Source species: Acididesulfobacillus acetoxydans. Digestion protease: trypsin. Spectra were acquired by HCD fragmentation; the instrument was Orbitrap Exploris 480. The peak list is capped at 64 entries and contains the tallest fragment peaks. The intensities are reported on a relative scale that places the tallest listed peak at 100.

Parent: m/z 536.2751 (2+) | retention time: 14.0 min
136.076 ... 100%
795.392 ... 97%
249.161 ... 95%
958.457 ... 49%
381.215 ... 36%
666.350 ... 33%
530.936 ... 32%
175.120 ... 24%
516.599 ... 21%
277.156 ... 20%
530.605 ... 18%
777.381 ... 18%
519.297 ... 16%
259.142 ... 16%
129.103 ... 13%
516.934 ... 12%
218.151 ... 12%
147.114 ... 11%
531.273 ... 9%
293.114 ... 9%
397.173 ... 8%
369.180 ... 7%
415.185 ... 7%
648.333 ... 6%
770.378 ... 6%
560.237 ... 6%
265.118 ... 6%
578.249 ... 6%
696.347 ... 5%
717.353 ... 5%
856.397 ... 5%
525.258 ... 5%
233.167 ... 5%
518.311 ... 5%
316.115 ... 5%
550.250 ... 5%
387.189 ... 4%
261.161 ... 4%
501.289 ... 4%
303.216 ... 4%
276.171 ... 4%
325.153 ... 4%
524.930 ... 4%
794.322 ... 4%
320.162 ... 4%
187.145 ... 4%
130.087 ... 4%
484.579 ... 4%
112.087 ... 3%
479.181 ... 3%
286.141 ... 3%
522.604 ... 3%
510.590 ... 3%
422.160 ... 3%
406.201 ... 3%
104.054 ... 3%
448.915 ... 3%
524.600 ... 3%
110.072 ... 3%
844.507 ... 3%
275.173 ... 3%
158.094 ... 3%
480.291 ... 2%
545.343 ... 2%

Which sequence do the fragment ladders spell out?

With m/z 536.2751 and charge 2+, the precursor has a neutral mass of 1070.536 Da.

The y series goes from the C-terminus, and its starting value is water plus a proton (19.018):
y1 147.114: +128.096 = K
y2 218.151: +71.037 = A
y3 381.215: +163.064 = Y
y ion 666.350: +285.135 = a gap, perhaps E + R, or V + W
y ion 795.392: +129.042 = E
y ion 958.457: +163.065 = Y
Beyond the last y ion, up to the whole peptide (MH+): 113.09 = L/I

Here is the b series, read from the N-terminus and starting from a proton (1.007):
b2 277.156: +276.149 = a gap, perhaps L/I + Y
b3 406.201: +129.045 = E

Partial sequence: LYE<gap 285.135>YAK. Each L may be isoleucine.

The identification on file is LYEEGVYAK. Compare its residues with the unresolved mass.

285.135 = EGV (calculated 285.132)
Its calculated mass is 1070.528 Da, and the precursor gives 1070.536.

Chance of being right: 99%
Labelled peaks: 129.103 = y1-H2O, 130.087 = y1-NH3, 136.076 = imm Y, 147.114 = y1, 218.151 = y2, 249.161 = a2, 265.118 = int(YE-CO), 277.156 = b2, 286.141 = int(EGV), 293.114 = int(YE), 316.115 = int(EEG), 320.162 = int(GVY), 381.215 = y3, 406.201 = b3, 415.185 = int(EEGV), 422.160 = int(YEE), 479.181 = int(YEEG), 648.333 = y6-H2O, 666.350 = y6, 777.381 = y7-H2O, 795.392 = y7, 958.457 = y8